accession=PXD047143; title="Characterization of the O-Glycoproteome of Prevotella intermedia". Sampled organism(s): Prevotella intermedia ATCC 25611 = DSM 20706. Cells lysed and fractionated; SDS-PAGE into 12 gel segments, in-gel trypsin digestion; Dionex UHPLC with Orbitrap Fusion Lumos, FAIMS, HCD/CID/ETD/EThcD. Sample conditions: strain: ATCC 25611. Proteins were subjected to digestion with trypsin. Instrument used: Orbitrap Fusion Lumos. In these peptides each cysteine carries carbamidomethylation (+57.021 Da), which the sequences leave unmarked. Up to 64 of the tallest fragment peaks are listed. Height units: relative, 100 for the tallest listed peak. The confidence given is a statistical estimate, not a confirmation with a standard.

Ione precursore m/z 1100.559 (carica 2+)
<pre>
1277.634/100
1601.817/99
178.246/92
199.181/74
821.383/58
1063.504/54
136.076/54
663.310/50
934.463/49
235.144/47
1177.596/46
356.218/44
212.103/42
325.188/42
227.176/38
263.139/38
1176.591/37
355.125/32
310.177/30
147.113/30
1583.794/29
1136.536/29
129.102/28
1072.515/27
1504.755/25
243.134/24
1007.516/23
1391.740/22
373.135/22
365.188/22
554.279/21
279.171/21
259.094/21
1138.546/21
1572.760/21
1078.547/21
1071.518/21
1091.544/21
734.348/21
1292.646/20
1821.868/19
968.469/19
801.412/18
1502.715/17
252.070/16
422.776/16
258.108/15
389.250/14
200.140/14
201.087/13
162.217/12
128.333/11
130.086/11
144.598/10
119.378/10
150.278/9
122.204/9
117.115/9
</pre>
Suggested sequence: LLEENPNITIELSAHTDYK, near certain, 99%
PTMs: none
Formula: C97H154N24O34
Monoisotopic mass: 2199.1059 Da
Share of listed intensity explained: 61%
Bond coverage: 13 of 18
Observed mass: 2199.103 Da
Matched peaks: 129.102 [y1-H2O]; 130.086 [y1-NH3]; 136.076 [imm. Y]; 147.113 [y1]; 199.181 [a2]; 212.103 [int NP]; 227.176 [b2]; 243.134 [int LE]; 259.094 [int EE]; 310.177 [y2]; 325.188 [int PNI]; 355.125 [int EEN-H2O]; 356.218 [b3]; 373.135 [int EEN]; 663.310 [y5]; 734.348 [y6]; 801.412 [y14^2]; 821.383 [y7]; 934.463 [y8]; 1063.504 [y9]; 1176.591 [y10]; 1177.596 [y10 isotope]; 1277.634 [y11]; 1504.755 [y13]; 1583.794 [y14-H2O]; 1601.817 [y14]